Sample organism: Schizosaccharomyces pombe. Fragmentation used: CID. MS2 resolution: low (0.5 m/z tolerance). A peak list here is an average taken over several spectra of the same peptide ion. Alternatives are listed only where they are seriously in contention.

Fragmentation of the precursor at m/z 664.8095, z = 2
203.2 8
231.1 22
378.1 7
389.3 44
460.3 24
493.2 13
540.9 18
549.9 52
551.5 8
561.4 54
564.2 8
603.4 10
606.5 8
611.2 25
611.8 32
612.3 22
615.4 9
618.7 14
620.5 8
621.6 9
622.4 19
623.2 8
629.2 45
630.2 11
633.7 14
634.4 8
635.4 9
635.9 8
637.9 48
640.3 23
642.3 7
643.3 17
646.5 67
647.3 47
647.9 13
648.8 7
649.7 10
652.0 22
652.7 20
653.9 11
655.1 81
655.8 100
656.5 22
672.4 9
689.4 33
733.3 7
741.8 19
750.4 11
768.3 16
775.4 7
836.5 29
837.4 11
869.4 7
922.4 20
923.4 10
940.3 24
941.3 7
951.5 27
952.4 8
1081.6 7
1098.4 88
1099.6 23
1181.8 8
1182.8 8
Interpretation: TEFDFQTANQK
ID confidence: almost certain, 99%
Also possible: none
PTMs: none
Molecular formula: C58H85N15O21
Theoretical neutral mass: 1327.6044 Da
Intensity explained: 48%
Bonds covered: 7 of 10
From protein: Protein sum2 (sum2, Q9HGL3)
Order not fixed by the main ion series: T1-E2, N9-K11
Annotation:
203.2 8 a2
231.1 22 b2
378.1 7 b3
389.3 44 y3
460.3 24 y4
493.2 13 b4
540.9 18 n/a
549.9 52 y9++
551.5 8 n/a
561.4 54 y5
564.2 8 n/a
603.4 10 n/a
606.5 8 n/a
611.2 25 n/a
611.8 32 n/a
612.3 22 n/a
615.4 9 n/a
618.7 14 n/a
620.5 8 n/a
621.6 9 n/a
622.4 19 n/a
623.2 8 n/a
629.2 45 n/a
630.2 11 n/a
633.7 14 n/a
634.4 8 n/a
635.4 9 n/a
635.9 8 n/a
637.9 48 n/a
640.3 23 b5
642.3 7 n/a
643.3 17 n/a
646.5 67 n/a
647.3 47 n/a
647.9 13 n/a
648.8 7 n/a
649.7 10 n/a
652.0 22 n/a
652.7 20 n/a
653.9 11 n/a
655.1 81 n/a
655.8 100 precursor-H2O++
656.5 22 n/a
672.4 9 y6-NH3
689.4 33 y6
733.3 7 n/a
741.8 19 n/a
750.4 11 b6-H2O
768.3 16 b6
775.4 7 n/a
836.5 29 y7
837.4 11 y7 M+1
869.4 7 b7
922.4 20 b8-H2O
923.4 10 n/a
940.3 24 b8
941.3 7 b8 M+1
951.5 27 y8
952.4 8 y8 M+1
1081.6 7 y9-NH3
1098.4 88 y9
1099.6 23 y9 M+1
1181.8 8 n/a
1182.8 8 n/a